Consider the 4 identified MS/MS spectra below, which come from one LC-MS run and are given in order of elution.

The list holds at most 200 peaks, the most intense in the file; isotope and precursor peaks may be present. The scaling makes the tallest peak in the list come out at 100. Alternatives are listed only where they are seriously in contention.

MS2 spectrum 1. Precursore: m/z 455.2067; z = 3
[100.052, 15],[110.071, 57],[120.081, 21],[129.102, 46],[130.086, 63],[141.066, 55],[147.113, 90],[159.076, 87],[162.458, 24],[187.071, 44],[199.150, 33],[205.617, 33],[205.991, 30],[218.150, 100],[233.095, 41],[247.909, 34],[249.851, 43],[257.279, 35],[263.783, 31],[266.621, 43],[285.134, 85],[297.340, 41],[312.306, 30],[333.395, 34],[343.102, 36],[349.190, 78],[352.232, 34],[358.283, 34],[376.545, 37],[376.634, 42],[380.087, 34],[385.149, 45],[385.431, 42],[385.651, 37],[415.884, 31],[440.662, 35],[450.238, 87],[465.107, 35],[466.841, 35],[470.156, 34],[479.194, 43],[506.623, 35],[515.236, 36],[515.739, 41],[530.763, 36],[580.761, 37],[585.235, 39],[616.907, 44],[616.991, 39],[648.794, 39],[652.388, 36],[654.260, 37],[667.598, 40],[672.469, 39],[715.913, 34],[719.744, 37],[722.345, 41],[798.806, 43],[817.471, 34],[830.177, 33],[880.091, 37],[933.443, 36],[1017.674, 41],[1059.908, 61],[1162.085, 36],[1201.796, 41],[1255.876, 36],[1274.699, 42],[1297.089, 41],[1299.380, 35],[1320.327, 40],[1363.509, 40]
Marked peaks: immonium H 110.071, immonium F 120.081, y_1-H2O+ 129.102, y_1-NH3+ 130.086, y_1+ 147.113, a_2+ 159.076, b_2+ 187.071, y_2+ 218.150, y_3+ 349.190, b_7-NH3++ 385.149, b_7-NH3++ M+1 385.651, y_4+ 450.238, y_9++ 515.739, y_10-NH3++ 580.761, b_6-H2O+ 654.260
Putative peptide: GEFHSNNQTMAK
ID confidence: confident, 99%
Molecular formula: C56H86N18O20S
Calculated mass: 1362.5986 Da
Observed mass: 1362.598 Da

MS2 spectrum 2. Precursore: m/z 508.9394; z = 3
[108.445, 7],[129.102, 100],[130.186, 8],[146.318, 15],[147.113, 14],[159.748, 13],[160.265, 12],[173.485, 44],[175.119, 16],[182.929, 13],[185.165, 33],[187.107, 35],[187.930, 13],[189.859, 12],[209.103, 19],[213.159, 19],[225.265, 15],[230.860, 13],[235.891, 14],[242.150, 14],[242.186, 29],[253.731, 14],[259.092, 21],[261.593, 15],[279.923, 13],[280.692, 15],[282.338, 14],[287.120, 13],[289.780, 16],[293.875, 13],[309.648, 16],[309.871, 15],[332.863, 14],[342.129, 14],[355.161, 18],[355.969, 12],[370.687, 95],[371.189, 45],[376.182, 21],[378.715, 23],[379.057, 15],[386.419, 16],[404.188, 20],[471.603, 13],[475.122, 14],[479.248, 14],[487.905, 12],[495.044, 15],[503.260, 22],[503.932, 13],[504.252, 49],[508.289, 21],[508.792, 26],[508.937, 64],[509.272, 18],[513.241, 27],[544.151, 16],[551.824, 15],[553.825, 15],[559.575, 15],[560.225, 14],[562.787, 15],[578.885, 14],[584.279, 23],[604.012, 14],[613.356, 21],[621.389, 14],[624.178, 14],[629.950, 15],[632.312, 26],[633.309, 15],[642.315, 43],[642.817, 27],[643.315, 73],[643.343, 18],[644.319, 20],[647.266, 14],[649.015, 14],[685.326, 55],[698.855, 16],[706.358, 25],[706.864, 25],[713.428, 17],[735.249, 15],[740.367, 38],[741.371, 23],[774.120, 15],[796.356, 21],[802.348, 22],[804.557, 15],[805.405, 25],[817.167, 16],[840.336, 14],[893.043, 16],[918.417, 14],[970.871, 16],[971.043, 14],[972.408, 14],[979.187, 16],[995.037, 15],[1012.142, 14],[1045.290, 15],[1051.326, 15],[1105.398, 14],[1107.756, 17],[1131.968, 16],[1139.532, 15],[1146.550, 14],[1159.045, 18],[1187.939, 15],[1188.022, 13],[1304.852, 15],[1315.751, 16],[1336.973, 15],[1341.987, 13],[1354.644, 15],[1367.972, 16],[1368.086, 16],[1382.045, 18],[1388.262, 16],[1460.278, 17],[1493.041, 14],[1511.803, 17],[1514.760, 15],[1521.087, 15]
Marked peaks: y_1-H2O+ 129.102, y_1+ 147.113, b_2+ 242.186, y_3+ 376.182, parent-NH3+++ 503.260, parent+++ 508.937, parent+++ M+1 509.272, y_4+ 513.241, y_5+ 584.279, b_5+ 613.356, y_11++ 642.315, y_11++ M+1 642.817, y_6+ 685.326, y_12++ 706.358, y_12++ M+1 706.864, y_7-NH3+ 796.356
Putative peptide: LKEELVQTAHNDK
ID confidence: fairly confident, 90%
Molecular formula: C65H109N19O23
Calculated mass: 1523.7944 Da
Observed mass: 1523.796 Da

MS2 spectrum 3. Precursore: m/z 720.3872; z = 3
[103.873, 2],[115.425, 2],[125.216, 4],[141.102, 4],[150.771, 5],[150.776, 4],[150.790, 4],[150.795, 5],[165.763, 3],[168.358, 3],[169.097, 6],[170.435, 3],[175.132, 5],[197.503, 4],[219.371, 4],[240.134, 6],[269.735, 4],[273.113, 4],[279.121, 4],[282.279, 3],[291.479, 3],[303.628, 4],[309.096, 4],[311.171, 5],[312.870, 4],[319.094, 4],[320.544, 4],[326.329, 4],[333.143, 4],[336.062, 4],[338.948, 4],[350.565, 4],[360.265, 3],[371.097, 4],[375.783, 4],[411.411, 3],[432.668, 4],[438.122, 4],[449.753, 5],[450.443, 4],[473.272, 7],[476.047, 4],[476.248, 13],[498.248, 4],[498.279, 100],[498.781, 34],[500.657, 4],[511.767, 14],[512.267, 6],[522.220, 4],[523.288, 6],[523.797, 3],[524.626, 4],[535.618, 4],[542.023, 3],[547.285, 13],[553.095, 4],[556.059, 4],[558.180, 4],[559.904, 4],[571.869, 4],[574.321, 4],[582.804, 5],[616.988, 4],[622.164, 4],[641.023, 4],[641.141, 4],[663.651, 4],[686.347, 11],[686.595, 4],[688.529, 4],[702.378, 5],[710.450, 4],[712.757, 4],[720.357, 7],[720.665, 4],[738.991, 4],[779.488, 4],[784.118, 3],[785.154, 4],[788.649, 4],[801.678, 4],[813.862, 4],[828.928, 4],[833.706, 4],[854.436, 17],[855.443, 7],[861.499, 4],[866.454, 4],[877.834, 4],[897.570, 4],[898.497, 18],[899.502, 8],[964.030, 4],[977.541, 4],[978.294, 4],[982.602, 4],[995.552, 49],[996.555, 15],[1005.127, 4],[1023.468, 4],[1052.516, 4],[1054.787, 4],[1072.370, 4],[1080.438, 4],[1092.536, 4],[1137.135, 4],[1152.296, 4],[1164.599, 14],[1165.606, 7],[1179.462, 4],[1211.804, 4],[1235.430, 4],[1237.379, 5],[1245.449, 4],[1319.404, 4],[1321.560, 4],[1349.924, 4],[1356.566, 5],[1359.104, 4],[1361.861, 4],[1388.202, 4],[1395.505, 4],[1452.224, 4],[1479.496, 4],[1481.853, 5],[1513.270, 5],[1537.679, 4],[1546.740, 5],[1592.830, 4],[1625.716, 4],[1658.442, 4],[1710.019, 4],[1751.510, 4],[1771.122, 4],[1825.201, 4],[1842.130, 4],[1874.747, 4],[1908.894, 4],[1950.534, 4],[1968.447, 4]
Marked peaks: int. PA-CO 141.102, int. PA 169.097, int. APA 240.134, int. APAA 311.171, y_10++ 449.753, y_5+ 473.272, b_11++ 476.248, y_11++ 498.279, y_11++ M+1 498.781, b_12++ 511.767, b_12++ M+1 512.267, int. PPVGAT 523.288, b_13++ 547.285, y_6+ 574.321, b_14++ 582.804, b_8+ 686.347, y_8+ 702.378, b_10+ 854.436, b_10+ M+1 855.443, y_10+ 898.497, y_10+ M+1 899.502, y_11-H2O+ 977.541, y_11+ 995.552, y_11+ M+1 996.555, b_14+ 1164.599, b_14+ M+1 1165.606
Putative peptide: KAAEGGATPAPAAAPPVGATPASAK
ID confidence: fairly confident, 90%
Molecular formula: C94H155N27O31
Calculated mass: 2158.1382 Da
Organism: Chlamydomonas reinhardtii
Observed mass: 2158.140 Da

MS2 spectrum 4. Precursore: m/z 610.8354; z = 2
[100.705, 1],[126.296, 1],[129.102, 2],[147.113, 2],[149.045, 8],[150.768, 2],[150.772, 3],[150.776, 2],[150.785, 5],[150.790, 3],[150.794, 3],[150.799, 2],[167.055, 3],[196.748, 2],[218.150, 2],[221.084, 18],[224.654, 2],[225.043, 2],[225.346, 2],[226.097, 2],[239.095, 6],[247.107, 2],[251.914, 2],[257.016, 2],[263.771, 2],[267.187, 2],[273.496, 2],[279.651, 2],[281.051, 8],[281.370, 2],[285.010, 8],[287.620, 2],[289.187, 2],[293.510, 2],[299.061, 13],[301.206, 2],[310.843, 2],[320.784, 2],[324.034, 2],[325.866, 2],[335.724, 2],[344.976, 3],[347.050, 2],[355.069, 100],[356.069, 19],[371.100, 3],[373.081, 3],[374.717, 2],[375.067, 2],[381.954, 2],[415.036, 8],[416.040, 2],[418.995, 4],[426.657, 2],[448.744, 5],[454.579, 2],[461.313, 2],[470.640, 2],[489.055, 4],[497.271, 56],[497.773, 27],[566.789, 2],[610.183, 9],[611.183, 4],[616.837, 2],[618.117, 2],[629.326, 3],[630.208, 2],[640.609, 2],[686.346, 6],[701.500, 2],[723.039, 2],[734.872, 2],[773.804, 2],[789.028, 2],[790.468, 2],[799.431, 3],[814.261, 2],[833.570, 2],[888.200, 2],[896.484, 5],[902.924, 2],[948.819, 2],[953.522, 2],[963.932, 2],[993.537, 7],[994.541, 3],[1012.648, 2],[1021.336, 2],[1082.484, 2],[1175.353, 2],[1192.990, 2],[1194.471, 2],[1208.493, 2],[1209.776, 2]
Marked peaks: y_1-H2O+ 129.102, y_1+ 147.113, y_2+ 218.150, y_3+ 289.187, y_10++ 448.744, y_11++ 497.271, y_11++ M+1 497.773, y_7+ 629.326, y_8+ 686.346, y_9+ 799.431, y_10+ 896.484, y_11+ 993.537, y_11+ M+1 994.541
Putative peptide: AGVPPLGPGGEAAK
ID confidence: confident, 99%
Molecular formula: C54H89N15O17
Calculated mass: 1219.6561 Da
Organism: Chlamydomonas reinhardtii
Observed mass: 1219.656 Da

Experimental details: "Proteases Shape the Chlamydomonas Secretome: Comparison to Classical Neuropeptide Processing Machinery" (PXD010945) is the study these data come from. Sample origin: Chlamydomonas reinhardtii. Soluble secretome of mating Chlamydomonas reinhardtii gametes (plus and minus mixed) was analysed to find proteases and cleaved extracellular matrix proteins such as pherophorins. Proteins were fractionated by SDS-PAGE gel slices and identified by LC-MS/MS. Runs are replicate secretome preparations without a comparison between conditions. Experimental condition: material: soluble secretome of mating gametes; extract: SDS-PAGE gel slice, tryptic digest. The protein sample was treated with trypsin for digestion. Mass spectrometer used: Orbitrap Fusion.